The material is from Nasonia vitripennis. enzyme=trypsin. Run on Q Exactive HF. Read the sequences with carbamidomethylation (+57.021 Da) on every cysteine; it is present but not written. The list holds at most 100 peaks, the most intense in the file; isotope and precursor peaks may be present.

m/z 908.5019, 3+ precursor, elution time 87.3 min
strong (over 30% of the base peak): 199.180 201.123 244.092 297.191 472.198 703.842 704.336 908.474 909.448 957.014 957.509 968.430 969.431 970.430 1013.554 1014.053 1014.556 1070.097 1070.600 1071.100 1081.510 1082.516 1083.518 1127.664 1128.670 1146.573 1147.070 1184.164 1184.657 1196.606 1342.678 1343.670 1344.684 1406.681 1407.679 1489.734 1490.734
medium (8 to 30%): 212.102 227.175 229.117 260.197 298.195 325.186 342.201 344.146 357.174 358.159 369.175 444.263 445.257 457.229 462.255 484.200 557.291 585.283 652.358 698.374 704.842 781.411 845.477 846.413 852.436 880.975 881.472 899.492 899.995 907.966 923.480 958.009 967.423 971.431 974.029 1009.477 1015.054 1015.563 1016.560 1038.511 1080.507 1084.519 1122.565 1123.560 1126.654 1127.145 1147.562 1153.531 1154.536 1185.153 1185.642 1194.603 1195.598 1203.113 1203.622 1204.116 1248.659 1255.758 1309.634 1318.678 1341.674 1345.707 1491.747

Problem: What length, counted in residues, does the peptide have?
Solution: A total of 24 residues.

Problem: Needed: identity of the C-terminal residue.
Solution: Lysine, symbol K.

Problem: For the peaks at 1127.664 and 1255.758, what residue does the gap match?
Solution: The residue matching the gap of 128.094 is lysine (K), residue mass 128.095.

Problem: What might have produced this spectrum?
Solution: DLQDLLLDDLADQKPIKDIVSDLK 0.90

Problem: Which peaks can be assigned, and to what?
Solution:
- 1013.55: y18++
- 201.12: a2
- 1070.10: y19++
- 1070.60: y19++ iso1
- 1014.05: y18++ iso1
- 1127.66: y10
- 472.20: b4
- 1184.66: y21++ iso1
- 957.51: y17++ iso1
- 957.01: y17++
- 1184.16: y21++
- 1071.10: y19++ iso2
- 1014.56: y18++ iso2
- 1128.67: y10 iso1
- 585.28: b5
- 357.17: b3
- 260.20: y2
- 1185.15: y21++ iso2
- 229.12: b2
- 698.37: b6
- 462.26: y4
- 1126.65: y20++
- 899.49: y16++
- 457.23: LLDD internal
- 958.01: y17++ iso2
- 342.20: DLL internal
- 557.29: a5
- 344.15: LDD internal
- 1015.05: y18++ iso3
- 1255.76: y11
- 900.00: y16++ iso1

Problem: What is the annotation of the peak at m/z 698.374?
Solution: What appears at m/z 698.374 is b6, namely the first 6 residues (DLQDLL), charge 1+.